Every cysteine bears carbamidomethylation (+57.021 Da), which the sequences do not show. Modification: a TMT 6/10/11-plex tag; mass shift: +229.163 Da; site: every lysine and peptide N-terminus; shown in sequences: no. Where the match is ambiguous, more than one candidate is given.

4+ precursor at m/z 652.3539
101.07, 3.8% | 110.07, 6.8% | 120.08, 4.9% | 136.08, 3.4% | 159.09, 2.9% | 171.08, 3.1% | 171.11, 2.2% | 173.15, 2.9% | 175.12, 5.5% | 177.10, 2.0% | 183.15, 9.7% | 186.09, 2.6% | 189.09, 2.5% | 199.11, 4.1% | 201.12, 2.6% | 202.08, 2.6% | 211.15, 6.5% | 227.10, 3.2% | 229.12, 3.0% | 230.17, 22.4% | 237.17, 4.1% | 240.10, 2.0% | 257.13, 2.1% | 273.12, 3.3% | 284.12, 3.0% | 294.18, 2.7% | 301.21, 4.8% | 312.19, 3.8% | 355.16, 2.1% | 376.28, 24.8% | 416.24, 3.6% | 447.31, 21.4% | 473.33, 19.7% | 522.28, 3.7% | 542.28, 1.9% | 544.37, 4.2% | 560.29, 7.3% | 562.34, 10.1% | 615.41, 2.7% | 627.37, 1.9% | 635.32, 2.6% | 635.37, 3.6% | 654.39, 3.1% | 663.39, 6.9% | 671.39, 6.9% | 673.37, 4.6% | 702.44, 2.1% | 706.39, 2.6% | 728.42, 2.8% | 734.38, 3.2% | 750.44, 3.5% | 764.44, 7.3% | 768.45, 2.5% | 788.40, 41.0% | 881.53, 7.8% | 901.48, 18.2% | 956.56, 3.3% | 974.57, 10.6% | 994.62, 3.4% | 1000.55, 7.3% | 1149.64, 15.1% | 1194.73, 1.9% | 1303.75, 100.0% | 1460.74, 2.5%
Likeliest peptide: ADGSLDLVSTSNAATPLTTDAK, confident
Mods: only the fixed ones | Monoisotopic mass: 2605.3852 Da | Precursor mass error: +0.5 ppm | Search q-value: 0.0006 | From protein: Superoxide dismutase (sodA, Q0KE13) | Location: 130-151 | Protein's organism: Cupriavidus necator | Residues whose order the peaks leave open: G3-S4, S9-A13, A14-T15, P16-L17
Identified fragments:
101.07, 3.8% [unknown] | 110.07, 6.8% [unknown] | 120.08, 4.9% [unknown] | 136.08, 3.4% [unknown] | 159.09, 2.9% [unknown] | 171.08, 3.1% [unknown] | 171.11, 2.2% [unknown] | 173.15, 2.9% [unknown] | 175.12, 5.5% [unknown] | 177.10, 2.0% [unknown] | 183.15, 9.7% [unknown] | 186.09, 2.6% [unknown] | 189.09, 2.5% [unknown] | 199.11, 4.1% [unknown] | 201.12, 2.6% [unknown] | 202.08, 2.6% [unknown] | 211.15, 6.5% [unknown] | 227.10, 3.2% [unknown] | 229.12, 3.0% [unknown] | 230.17, 22.4% [cleaved tag] | 237.17, 4.1% [unknown] | 240.10, 2.0% [unknown] | 257.13, 2.1% [int NAA] | 273.12, 3.3% [int SNA] | 284.12, 3.0% [unknown] | 294.18, 2.7% [unknown] | 301.21, 4.8% [b1] | 312.19, 3.8% [int TPL] | 355.16, 2.1% [unknown] | 376.28, 24.8% [y1] | 416.24, 3.6% [b2] | 447.31, 21.4% [y2] | 473.33, 19.7% [unknown] | 522.28, 3.7% [unknown] | 542.28, 1.9% [b4-H2O] | 544.37, 4.2% [unknown] | 560.29, 7.3% [b4] | 562.34, 10.1% [y3] | 615.41, 2.7% [unknown] | 627.37, 1.9% [unknown] | 635.32, 2.6% [unknown] | 635.37, 3.6% [unknown] | 654.39, 3.1% [unknown] | 663.39, 6.9% [y4] | 671.39, 6.9% [unknown] | 673.37, 4.6% [b5] | 702.44, 2.1% [unknown] | 706.39, 2.6% [unknown] | 728.42, 2.8% [unknown] | 734.38, 3.2% [unknown] | 750.44, 3.5% [unknown] | 764.44, 7.3% [y5] | 768.45, 2.5% [unknown] | 788.40, 41.0% [b6] | 881.53, 7.8% [unknown] | 901.48, 18.2% [b7] | 956.56, 3.3% [y7-H2O] | 974.57, 10.6% [y7] | 994.62, 3.4% [unknown] | 1000.55, 7.3% [b8] | 1149.64, 15.1% [unknown] | 1194.73, 1.9% [unknown] | 1303.75, 100.0% [unknown] | 1460.74, 2.5% [b13]

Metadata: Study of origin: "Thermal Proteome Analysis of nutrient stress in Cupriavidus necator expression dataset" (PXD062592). Taxon: Cupriavidus necator H16. Sample details: strain: H16; material: cells. Cleaved with trypsin. MS/MS acquired on Q Exactive. Multiply charged fragments may be listed at their singly charged m/z, since the data were charge-deconvoluted.